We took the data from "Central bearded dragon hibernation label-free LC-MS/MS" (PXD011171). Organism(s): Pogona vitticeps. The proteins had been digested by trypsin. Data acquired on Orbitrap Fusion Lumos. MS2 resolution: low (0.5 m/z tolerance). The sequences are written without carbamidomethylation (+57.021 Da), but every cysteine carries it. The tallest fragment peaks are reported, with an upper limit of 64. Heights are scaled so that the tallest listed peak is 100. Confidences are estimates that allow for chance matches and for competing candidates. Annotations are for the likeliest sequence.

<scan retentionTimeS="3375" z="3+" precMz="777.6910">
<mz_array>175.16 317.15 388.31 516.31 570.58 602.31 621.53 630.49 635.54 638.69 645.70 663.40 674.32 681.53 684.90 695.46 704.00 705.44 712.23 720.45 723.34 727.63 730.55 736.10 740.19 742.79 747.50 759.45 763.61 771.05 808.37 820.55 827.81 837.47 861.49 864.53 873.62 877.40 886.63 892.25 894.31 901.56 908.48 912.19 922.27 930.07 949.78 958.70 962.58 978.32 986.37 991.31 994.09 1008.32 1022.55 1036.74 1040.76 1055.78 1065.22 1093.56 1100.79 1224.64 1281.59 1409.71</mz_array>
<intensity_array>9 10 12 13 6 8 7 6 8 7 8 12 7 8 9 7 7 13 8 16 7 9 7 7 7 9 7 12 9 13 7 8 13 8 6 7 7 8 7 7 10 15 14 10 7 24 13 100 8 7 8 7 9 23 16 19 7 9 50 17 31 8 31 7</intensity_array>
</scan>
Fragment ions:
y1 +R	175.16
y3 +VN	388.31
y5 +GA	516.31
y6 +F	663.40
y7 +G	720.45
y9 +MG	908.48
y10 +N	1022.55
y11 +A	1093.56
y12 +M	1224.64
y13 +G	1281.59
y14 +K	1409.71
y14^2	705.44
y15^2 +M	771.05
y17^2 +GG	827.81
y18^2 +F	901.56
y19^2 +G	930.07
y20^2 +G	958.70
y21^2 +V	1008.32
y22^2 +G	1036.74
y23^2 +G	1065.22
y24^2 +A	1100.79
b4	317.15
b16^2	712.23
y8-H2O	759.45
Peptide call: MAGGVGGFGGMKGMANMGGFGAVNR (99%)
Modifications: none
Formula: C97H155N31O28S4
Theoretical neutral mass: 2330.0541 Da
Precursor mass error: -1.2 ppm
Intensity explained: 61%
Backbone bonds with an ion: 20 of 24
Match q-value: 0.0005
From protein: Myelin expression factor 2 (MYEF2, A0ABM5EXX8)
Protein positions: 405-429